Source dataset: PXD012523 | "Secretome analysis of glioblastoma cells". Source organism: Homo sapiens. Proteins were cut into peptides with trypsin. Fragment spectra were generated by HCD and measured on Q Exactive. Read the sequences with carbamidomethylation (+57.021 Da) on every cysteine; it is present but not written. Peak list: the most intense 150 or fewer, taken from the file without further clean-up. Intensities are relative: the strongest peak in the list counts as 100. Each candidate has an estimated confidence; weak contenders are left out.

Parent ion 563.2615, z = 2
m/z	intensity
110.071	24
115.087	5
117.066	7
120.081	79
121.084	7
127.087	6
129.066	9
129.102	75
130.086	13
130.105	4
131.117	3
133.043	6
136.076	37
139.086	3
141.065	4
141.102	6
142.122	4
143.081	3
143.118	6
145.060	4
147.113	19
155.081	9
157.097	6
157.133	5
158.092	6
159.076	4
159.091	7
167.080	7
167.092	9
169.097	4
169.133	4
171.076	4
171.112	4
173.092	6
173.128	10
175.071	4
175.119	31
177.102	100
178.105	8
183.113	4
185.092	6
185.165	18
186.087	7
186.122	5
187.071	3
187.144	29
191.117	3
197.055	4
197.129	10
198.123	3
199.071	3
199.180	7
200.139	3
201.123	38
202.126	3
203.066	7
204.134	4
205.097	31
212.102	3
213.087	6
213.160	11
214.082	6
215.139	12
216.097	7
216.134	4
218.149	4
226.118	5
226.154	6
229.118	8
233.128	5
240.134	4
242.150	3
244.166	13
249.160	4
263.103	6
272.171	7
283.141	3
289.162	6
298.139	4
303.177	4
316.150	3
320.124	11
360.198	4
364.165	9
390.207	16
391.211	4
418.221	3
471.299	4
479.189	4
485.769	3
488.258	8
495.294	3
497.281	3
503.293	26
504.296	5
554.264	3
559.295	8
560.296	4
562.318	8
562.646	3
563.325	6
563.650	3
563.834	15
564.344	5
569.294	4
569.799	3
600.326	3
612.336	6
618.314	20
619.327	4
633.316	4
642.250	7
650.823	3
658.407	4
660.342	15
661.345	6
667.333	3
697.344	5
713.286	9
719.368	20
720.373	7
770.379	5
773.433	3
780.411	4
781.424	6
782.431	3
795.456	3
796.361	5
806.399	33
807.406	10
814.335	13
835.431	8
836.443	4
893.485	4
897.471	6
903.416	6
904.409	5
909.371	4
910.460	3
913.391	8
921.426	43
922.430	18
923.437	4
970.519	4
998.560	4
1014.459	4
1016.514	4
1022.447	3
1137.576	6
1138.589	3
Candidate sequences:
1. GFDSTDLSQR | 99%
Formula: C46H72N14O19 | Precursor mass error: -1.2 ppm | Cleavages seen: 8 of 9 | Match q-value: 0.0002 | Source protein: FRAS1-related extracellular matrix protein 1 (FREM1, Q5H8C1) | Residues: 1913-1922 | Organism: Homo sapiens | Neutral mass: 1124.508 Da
Peaks accounted for: 175.119: y_1 +R, 303.177: y_2 +Q, 390.207: y_3 +S, 503.293: y_4 +L, 618.314: y_5 +D, 719.368: y_6 +T, 806.399: y_7 +S, 921.426: y_8 +D, 205.097: b_2 +GF, 320.124: b_3 +D, 158.092: y_1-NH3, 903.416: y_8-H2O, 177.102: a_2, 298.139: DLS-H2O internal, 316.150: DLS internal, 120.081: immonium F, 121.084: immonium F isotope, 178.105: a_2 isotope, 391.211: y_3 isotope, 504.296: y_4 isotope, 720.373: y_6 isotope, 807.406: y_7 isotope, 922.430: y_8 isotope, 923.437: y_8 2nd isotope